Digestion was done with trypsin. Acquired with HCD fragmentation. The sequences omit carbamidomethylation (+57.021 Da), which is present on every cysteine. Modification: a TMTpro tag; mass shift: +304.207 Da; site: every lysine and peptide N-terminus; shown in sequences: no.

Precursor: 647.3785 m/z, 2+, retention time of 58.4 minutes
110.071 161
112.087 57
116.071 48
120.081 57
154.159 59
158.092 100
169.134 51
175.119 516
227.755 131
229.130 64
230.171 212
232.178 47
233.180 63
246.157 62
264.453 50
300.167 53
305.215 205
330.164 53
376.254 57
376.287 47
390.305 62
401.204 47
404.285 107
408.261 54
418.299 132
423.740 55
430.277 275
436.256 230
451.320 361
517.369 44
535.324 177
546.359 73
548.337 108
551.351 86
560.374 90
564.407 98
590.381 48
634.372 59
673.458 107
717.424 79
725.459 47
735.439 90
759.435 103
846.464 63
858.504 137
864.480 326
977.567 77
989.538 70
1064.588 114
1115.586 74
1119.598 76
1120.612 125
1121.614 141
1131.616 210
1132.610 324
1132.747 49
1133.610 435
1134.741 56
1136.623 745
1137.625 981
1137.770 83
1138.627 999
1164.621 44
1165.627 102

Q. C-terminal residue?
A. That is arginine (R).

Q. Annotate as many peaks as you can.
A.
- 112.087: imm. R-NH3
- 158.092: y1-NH3
- 175.119: y1
- 229.130: y2-NH3
- 246.157: y2
- 300.167: y3-NH3
- 305.215: cleaved tag
- 330.164: internal LSE
- 401.204: internal SELA
- 408.261: a1
- 430.277: y4
- 436.256: b1
- 535.324: b2
- 717.424: b4-H2O
- 735.439: b4
- 759.435: y7
- 846.464: b5-H2O
- 858.504: y8
- 864.480: b5
- 977.567: b6

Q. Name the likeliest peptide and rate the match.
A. MVLSELAAR - almost certain

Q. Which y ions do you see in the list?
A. y1, y2, y4, y7 and y8.

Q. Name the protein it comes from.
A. Uncharacterized protein CXorf38 (CXorf38, Q8TB03), residues 1 to 9.

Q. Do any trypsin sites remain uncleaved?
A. None.